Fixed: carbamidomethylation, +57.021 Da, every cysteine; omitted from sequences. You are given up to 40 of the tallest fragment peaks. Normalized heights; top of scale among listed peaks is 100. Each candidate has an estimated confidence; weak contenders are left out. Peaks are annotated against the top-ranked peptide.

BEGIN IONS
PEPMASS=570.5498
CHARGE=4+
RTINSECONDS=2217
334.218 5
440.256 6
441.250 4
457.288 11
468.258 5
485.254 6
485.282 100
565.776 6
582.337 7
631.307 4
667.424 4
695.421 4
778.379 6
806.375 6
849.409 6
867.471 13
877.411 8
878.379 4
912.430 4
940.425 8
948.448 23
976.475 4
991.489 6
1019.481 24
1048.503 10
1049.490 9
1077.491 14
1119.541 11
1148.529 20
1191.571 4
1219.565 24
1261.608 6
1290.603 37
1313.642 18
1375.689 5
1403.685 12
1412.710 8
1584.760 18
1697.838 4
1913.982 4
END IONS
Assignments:
  457.288 a4
  468.258 b4-NH3
  485.282 b4
  582.337 b5
  667.424 a6
  695.421 b6
  867.471 b8
  1313.642 y12
  1412.710 y13
  1584.760 y15
  1697.838 y16
  1913.982 b18
Top hit: TRLNPIGDVPSPRACHAAALY
Confidence: fairly high, 90%
Calculated mass: 2278.1641 Da
Mass error: +2.6 ppm
Explained intensity: 41%

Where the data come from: The sample was prepared from Arabidopsis thaliana. Cleavage enzyme: chymotrypsin.